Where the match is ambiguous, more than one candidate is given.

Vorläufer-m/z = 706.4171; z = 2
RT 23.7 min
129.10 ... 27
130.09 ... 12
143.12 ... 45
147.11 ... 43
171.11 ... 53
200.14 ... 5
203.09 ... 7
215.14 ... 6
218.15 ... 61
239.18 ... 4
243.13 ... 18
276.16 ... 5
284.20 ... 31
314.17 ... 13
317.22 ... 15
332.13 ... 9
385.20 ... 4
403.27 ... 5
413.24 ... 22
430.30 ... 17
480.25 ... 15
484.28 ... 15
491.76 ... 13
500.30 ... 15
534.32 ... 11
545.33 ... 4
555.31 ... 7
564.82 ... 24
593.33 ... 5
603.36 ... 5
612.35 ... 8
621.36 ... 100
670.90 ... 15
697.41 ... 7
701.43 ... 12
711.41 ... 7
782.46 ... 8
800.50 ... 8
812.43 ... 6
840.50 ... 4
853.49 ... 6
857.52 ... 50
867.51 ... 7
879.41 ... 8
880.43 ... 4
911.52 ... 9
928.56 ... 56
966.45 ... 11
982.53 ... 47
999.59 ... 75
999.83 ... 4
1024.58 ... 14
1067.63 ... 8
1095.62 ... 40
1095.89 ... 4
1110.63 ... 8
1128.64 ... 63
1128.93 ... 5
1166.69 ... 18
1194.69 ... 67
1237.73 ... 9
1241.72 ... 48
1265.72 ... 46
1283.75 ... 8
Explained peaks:
* 147.11 = y1
* 218.15 = y2
* 317.22 = y3
* 430.30 = y4
* 545.33 = y5
* 701.43 = y6
* 800.50 = y7
* 857.52 = y8
* 928.56 = y9
* 999.59 = y10
* 500.30 = y10++
* 1128.64 = y11
* 564.82 = y11++
* 1241.72 = y12
* 621.36 = y12++
* 670.90 = y13++
* 171.11 = b2
* 284.20 = b3
* 413.24 = b4
* 484.28 = b5
* 555.31 = b6
* 711.41 = b8
* 867.51 = b9
* 982.53 = b10
* 491.76 = b10++
* 1095.62 = b11
* 1194.69 = b12
* 1265.72 = b13
* 129.10 = y1-H2O
* 130.09 = y1-NH3
* 200.14 = y2-H2O
* 840.50 = y8-NH3
* 1110.63 = y11-H2O
* 143.12 = a2
* 1067.63 = a11
* 1166.69 = a12
* 1237.73 = a13
* 697.41 = precursor-H2O++
* 215.14 = int LE-CO
* 243.13 = int LE
* 314.17 = int LEA
Peptide matches:
1. AVLEAAGVRDIVAK	0.99
Precursor mass error: +0.1 ppm
Matched intensity: 87%
Bonds covered: 13 of 13
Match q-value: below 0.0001
From protein: Small ribosomal subunit protein uS5 (rpsE, B2UQM7)

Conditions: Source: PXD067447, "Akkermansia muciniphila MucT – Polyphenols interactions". The sample analysed here came from Akkermansia muciniphila ATCC BAA-835. Conditions of this sample: strain: MucT (ATCC BAA-835); material: cells; medium: basal medium; treatment: vehicle control; time: 21 h. The protease used was trypsin. Acquired on Orbitrap Exploris 480 with HCD.